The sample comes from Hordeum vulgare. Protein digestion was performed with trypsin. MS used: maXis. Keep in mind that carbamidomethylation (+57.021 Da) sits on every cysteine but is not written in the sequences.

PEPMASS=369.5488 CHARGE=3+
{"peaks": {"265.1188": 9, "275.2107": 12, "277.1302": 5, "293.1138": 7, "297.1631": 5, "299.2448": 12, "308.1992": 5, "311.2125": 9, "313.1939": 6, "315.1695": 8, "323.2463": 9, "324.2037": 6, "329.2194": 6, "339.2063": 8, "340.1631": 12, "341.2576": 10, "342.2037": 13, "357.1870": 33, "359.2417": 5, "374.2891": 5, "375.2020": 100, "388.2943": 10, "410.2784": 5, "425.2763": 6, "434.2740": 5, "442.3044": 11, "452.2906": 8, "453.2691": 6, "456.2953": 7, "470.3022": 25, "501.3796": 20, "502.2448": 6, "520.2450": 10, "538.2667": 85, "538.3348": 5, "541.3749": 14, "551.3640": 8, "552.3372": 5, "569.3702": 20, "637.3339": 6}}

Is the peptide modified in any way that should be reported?
No modification to report.

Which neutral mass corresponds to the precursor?
Applying (m/z − 1.00728) × 3 yields 1105.625 Da.

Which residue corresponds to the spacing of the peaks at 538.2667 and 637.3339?
Peak-to-peak difference 99.0672; matches valine (V), residue mass 99.0684.

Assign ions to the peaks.
375.2020 → y3
538.2667 → y4
637.3339 → y5
341.2576 → b3
470.3022 → b4
569.3702 → b5
357.1870 → y3-H2O
323.2463 → b3-H2O
452.2906 → b4-H2O
551.3640 → b5-H2O
442.3044 → a4
541.3749 → a5
265.1188 → int. YE-CO
293.1138 → int. YE
342.2037 → int. VLE

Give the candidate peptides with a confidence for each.
KVLEVYEAR
Reliability: probable, 95%